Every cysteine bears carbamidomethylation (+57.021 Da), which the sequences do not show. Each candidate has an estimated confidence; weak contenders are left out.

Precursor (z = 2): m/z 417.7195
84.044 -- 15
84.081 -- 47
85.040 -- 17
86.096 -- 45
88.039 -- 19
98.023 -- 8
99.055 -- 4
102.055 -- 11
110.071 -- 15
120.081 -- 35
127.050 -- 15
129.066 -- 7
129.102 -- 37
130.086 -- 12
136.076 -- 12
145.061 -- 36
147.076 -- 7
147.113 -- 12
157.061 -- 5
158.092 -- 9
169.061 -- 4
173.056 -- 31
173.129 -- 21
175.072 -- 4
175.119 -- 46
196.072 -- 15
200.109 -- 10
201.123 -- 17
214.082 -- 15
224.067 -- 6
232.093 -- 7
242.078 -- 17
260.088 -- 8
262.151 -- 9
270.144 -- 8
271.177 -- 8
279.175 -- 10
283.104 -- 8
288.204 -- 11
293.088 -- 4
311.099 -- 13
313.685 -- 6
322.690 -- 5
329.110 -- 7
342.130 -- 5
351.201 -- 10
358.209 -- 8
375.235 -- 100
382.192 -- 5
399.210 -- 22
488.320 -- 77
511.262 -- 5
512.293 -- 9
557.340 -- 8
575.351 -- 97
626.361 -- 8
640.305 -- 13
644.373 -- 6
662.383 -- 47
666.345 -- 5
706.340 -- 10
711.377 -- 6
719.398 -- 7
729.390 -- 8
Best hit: DGSSLSIR (almost certain)
Elemental formula: C33H59N11O14 | Error: +0.2 ppm | Protein: DPH-type MB domain-containing protein (KIW84_074001, A0A9D4VSY7) | Protein's organism: Pisum sativum | Order taken from the database: D1-G2
Fragment ions: 175.119 y1, 288.204 y2, 375.235 y3, 488.320 y4, 575.351 y5, 662.383 y6, 173.056 b2, 260.088 b3, 158.092 y1-NH3, 271.177 y2-NH3, 358.209 y3-NH3, 557.340 y5-H2O, 279.175 y5-H2O^2, 644.373 y6-H2O, 322.690 y6-H2O^2, 351.201 y7-H2O^2, 242.078 b3-H2O, 329.110 b4-H2O, 88.039 a1, 145.061 a2, 232.093 a3, 147.076 internal SS-CO, 157.061 internal SS-H2O, 173.129 internal SL-CO, 175.072 internal SS, 201.123 internal SL, 86.096 imm. L/I

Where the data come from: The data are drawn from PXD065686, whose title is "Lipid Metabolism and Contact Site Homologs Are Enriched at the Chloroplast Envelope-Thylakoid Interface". Biological source: Lathyrus oleraceus. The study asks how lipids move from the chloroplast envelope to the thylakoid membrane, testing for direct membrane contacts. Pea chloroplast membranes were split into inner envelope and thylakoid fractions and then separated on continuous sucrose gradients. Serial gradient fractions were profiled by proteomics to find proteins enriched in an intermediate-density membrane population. Conditions of this sample: material: chloroplast membrane fraction; extract: sucrose gradient membrane fraction, in-gel tryptic digest. Peptides were generated by digestion with trypsin. What were the spectra measured on? Orbitrap Eclipse.